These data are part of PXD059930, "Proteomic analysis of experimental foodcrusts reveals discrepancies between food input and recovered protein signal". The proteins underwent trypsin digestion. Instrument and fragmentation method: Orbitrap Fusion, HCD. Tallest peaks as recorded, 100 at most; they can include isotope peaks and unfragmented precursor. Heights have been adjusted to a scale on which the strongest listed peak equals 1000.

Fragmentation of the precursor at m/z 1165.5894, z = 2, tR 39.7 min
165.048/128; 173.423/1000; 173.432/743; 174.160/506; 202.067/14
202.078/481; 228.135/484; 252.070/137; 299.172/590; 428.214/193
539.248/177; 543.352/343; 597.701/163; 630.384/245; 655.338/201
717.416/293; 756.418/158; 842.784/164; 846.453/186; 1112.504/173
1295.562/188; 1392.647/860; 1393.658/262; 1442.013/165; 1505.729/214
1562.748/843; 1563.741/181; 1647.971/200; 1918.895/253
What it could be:
- VQAINELGLSDESQESSPLSVK (99%)
PTMs: none
Formula: C98H164N26O39
Calculated monoisotopic mass: 2329.1649 Da
Error: -0.3 ppm
Explained intensity: 54%
Bonds covered: 11 of 21
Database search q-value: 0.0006
Species: Salmo salar
Ions assigned: 228.135 b2; 299.172 b3; 428.214 int(AINE); 543.352 y5; 630.384 y6; 655.338 b6; 717.416 y7; 846.453 y8; 1392.647 y13; 1393.658 y13 M+1; 1505.729 y14; 1562.748 y15; 1563.741 y15 M+1; 1918.895 y18